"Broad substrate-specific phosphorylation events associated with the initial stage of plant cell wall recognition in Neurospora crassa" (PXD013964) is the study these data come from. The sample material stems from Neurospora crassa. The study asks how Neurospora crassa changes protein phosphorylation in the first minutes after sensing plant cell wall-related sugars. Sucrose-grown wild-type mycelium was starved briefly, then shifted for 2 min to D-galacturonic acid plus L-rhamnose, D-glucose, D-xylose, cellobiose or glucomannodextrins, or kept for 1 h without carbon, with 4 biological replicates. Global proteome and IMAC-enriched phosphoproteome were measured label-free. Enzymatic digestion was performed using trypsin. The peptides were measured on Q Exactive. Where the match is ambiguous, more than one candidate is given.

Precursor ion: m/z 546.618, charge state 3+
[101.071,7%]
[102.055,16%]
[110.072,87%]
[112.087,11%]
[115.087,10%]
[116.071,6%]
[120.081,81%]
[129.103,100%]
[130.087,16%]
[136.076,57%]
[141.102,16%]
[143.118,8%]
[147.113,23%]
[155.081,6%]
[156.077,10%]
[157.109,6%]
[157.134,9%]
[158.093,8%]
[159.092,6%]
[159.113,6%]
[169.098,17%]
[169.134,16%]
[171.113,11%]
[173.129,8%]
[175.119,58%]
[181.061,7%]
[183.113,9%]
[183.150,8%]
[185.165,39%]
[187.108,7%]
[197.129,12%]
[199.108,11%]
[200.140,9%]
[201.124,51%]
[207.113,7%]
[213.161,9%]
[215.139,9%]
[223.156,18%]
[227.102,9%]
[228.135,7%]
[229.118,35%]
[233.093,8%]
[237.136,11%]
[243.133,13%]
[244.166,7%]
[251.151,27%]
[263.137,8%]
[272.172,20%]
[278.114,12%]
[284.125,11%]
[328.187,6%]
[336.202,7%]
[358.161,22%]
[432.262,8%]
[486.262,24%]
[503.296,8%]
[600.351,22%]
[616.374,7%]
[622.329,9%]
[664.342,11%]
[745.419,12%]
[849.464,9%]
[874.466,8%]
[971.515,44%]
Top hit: YNLYNLATAGREPR (low)
Observed mass: 1636.832 Da
Fragment assignments:
[101.071,7%] ?
[102.055,16%] E immonium
[110.072,87%] ?
[112.087,11%] R-NH3 immonium
[115.087,10%] ?
[116.071,6%] ?
[120.081,81%] ?
[129.103,100%] ?
[130.087,16%] ?
[136.076,57%] Y immonium
[141.102,16%] ?
[143.118,8%] ?
[147.113,23%] ?
[155.081,6%] ?
[156.077,10%] ?
[157.109,6%] y_1-H2O
[157.134,9%] ?
[158.093,8%] y_1-NH3
[159.092,6%] ?
[159.113,6%] ?
[169.098,17%] ?
[169.134,16%] ?
[171.113,11%] ?
[173.129,8%] ?
[175.119,58%] y_1
[181.061,7%] ?
[183.113,9%] ?
[183.150,8%] ?
[185.165,39%] ?
[187.108,7%] ?
[197.129,12%] ?
[199.108,11%] ?
[200.140,9%] ?
[201.124,51%] ?
[207.113,7%] ?
[213.161,9%] ?
[215.139,9%] ?
[223.156,18%] ?
[227.102,9%] ?
[228.135,7%] ?
[229.118,35%] ?
[233.093,8%] ?
[237.136,11%] ?
[243.133,13%] ?
[244.166,7%] ?
[251.151,27%] ?
[263.137,8%] ?
[272.172,20%] y_2
[278.114,12%] b_2
[284.125,11%] ?
[328.187,6%] ?
[336.202,7%] ?
[358.161,22%] ?
[432.262,8%] ?
[486.262,24%] ?
[503.296,8%] ?
[600.351,22%] ?
[616.374,7%] ?
[622.329,9%] ?
[664.342,11%] ?
[745.419,12%] ?
[849.464,9%] ?
[874.466,8%] ?
[971.515,44%] ?